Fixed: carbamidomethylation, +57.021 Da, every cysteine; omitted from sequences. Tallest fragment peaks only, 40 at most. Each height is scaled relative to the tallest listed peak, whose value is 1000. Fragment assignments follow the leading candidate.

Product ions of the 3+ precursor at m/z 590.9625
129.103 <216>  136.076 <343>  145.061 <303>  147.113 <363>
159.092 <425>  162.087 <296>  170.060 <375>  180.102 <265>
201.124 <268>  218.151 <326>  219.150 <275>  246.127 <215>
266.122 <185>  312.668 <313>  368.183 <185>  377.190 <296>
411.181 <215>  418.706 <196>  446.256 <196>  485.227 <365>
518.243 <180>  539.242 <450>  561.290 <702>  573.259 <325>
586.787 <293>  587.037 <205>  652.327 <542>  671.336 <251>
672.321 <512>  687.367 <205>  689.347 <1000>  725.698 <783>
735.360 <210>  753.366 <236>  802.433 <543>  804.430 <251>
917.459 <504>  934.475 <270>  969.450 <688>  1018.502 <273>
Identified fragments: {"y1-H2O": 129.103, "y1": 147.113, "y2-NH3": 201.124, "y2": 218.151, "a2": 246.127, "b6-H2O^2+": 368.183, "b6^2+": 377.190, "b3": 411.181, "b7-H2O^2+": 418.706, "y4": 446.256, "b8^2+": 485.227, "b4": 539.242, "y5": 561.290, "b5": 652.327, "y6-H2O": 671.336, "y6-NH3": 672.321, "y6": 689.347, "b6-H2O": 735.360, "b6": 753.366, "y7": 802.433, "y8": 917.459, "b8": 969.450, "y9": 1018.502}
Putative peptide: CIHQLTTDLQDEVAK
Match confidence: almost certain, 99%
Other candidates: none
Mods: only the fixed ones
Precursor error: +2.2 ppm
Explained intensity: 62%
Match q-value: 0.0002
From protein: Importin subunit beta-4 (KAP123, P40069)
Location: 420-434
Measured neutral mass: 1769.866 Da
Order taken from the database: C1-H3, E12-V13

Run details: The biological material was derived from Saccharomyces cerevisiae. Conditions of this sample: treatment: anti-FLAG pull-down (bait Xrn1-FLAG); extract: SDS-PAGE in-gel tryptic digest. Enzyme: trypsin. Tandem mass spectra were obtained on Q Exactive by means of HCD fragmentation.